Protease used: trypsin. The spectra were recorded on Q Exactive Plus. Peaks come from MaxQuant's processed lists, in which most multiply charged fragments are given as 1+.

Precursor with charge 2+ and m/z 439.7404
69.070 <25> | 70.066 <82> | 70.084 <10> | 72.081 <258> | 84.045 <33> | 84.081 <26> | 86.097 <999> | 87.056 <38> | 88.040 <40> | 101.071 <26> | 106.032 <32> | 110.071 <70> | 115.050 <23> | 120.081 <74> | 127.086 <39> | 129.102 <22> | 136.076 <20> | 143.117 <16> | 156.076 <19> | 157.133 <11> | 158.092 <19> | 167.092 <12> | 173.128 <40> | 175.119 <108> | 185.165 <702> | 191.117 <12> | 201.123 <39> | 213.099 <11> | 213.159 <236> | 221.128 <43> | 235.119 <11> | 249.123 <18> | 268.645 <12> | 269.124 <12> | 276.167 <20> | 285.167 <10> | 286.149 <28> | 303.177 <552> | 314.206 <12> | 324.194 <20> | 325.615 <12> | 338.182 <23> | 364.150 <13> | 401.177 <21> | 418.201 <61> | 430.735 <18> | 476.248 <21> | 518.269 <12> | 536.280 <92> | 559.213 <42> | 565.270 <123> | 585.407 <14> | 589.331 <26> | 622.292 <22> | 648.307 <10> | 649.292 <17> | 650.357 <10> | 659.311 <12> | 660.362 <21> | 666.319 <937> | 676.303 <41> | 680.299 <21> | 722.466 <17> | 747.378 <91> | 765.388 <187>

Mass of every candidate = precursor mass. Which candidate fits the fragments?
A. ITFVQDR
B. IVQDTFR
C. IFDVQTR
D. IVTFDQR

Option D. Matched ions (b and y): 4 for A, 4 for B, 3 for C and 8 for D.

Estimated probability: 0.99
Labelled peaks: [(72.081, "imm. V"), (84.045, "imm. Q-NH3"), (86.097, "imm. L/I"), (88.040, "imm. D"), (101.071, "imm. Q"), (120.081, "imm. F"), (158.092, "y1-NH3"), (173.128, "internal-VT-CO"), (175.119, "y1"), (185.165, "a2"), (201.123, "internal-VT"), (213.159, "b2"), (221.128, "internal-TF-CO"), (249.123, "internal-TF"), (285.167, "y2-H2O"), (286.149, "y2-NH3"), (303.177, "y2"), (314.206, "b3"), (364.150, "internal-TFD"), (401.177, "y3-NH3"), (418.201, "y3"), (430.735, "precursor-H2O++"), (565.270, "y4"), (648.307, "y5-H2O"), (649.292, "y5-NH3"), (666.319, "y5"), (747.378, "y6-H2O"), (765.388, "y6")]